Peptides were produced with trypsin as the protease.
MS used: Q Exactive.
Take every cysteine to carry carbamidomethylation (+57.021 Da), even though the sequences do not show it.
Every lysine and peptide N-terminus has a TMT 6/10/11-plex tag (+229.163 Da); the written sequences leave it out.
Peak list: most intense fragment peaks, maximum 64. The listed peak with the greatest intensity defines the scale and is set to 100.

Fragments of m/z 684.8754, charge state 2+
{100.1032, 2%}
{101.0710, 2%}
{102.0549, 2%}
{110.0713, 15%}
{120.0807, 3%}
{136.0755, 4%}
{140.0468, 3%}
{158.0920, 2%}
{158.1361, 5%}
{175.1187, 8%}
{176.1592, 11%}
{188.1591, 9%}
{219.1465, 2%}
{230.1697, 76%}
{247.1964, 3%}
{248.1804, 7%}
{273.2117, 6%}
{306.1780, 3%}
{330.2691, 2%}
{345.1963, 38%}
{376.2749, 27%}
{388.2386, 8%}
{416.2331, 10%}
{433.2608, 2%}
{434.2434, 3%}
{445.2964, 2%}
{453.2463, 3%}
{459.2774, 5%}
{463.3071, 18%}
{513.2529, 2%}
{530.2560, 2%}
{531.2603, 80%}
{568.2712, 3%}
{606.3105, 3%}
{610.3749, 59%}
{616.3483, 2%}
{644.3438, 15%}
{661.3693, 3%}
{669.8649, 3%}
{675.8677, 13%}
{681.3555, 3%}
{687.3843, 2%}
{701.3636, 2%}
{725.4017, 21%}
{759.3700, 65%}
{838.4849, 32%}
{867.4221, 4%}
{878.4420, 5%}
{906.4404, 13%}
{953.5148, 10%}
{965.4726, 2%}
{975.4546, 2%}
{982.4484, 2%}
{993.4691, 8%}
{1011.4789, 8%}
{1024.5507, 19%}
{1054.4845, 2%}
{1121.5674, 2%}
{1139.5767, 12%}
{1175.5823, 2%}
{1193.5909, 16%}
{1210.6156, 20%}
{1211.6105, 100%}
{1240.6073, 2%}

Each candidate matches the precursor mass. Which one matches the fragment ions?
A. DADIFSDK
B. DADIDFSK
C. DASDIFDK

B; DADIDFSK. Matches (b and y ions) = 11 for A, 14 for B and 7 for C.

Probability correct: 99%
Peak identities: 120.08 (imm F) | 230.17 (cleaved tag) | 345.20 (b1) | 376.27 (y1) | 388.24 (a2) | 416.23 (b2) | 445.30 (y2-H2O) | 463.31 (y2) | 513.25 (b3-H2O) | 531.26 (b3) | 610.37 (y3) | 616.35 (a4) | 644.34 (b4) | 675.87 (precursor-H2O^2) | 725.40 (y4) | 759.37 (b5) | 838.48 (y5) | 878.44 (a6) | 906.44 (b6) | 953.51 (y6) | 965.47 (a7) | 975.45 (b7-H2O) | 993.47 (b7) | 1024.55 (y7)